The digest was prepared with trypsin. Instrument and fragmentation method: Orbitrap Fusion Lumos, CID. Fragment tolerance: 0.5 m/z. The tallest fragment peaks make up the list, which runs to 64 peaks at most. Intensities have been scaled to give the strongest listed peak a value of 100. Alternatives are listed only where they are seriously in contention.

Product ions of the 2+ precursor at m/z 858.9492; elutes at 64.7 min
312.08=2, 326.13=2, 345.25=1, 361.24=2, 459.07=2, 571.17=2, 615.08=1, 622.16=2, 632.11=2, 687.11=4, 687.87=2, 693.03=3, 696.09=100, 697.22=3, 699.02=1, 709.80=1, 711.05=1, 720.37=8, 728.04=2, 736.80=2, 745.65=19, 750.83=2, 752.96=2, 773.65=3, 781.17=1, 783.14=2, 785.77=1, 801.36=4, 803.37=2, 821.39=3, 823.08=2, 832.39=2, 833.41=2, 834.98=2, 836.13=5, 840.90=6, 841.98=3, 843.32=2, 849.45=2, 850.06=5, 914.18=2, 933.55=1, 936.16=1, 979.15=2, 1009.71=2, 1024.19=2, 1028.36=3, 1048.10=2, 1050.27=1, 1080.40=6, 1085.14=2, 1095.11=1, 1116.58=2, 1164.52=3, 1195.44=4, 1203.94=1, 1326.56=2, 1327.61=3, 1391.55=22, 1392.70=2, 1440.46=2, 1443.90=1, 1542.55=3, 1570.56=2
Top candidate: ILVPVDGSDQAYNAVR
Posterior probability: 99%
Mods: none; Elemental formula: C75H121N21O25; Theoretical neutral mass: 1715.8842 Da; Mass error: -0.2 ppm; Intensity explained: 59%; Cleavages seen: 6 of 15; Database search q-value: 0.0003; Residues whose order the peaks leave open: P4-V5, G7-D9, Q10-V15
Ion assignments: b3 = 326.13; y13++ = 696.09; y14-H2O++ = 736.80; y14++ = 745.65; y7 = 821.39; precursor-H2O++ = 850.06; y10 = 1080.40; y11 = 1195.44; y13 = 1391.55; y13 isotope = 1392.70; b15 = 1542.55